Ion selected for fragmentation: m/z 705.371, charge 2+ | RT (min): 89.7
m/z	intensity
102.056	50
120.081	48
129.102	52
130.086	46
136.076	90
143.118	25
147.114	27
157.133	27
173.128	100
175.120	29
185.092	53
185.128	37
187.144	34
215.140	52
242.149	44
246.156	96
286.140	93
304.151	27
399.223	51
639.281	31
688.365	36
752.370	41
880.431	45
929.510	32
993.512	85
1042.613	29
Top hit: TTTLLQIM(+15.99)DMVK [0.55] or TTTLLQIMDM(+15.99)VK [0.45]
These differ only in where the modification sits.
Precursor neutral mass: 1408.727 Da
Fragment assignments for the first candidate: {"y1": 147.114, "y5": 639.281, "y6": 752.370, "y7": 880.431, "y8": 993.512, "b3": 304.151, "y1-18": 129.102, "y1-17": 130.086, "y8-64": 929.510, "b2-18": 185.092, "b3-18": 286.140, "b4-18": 399.223}

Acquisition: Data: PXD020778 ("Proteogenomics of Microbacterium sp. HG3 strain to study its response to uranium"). organism=Microbacterium sp. The sample: strain: HG3. Proteolysis: trypsin. The measurements were made on Q Exactive HF.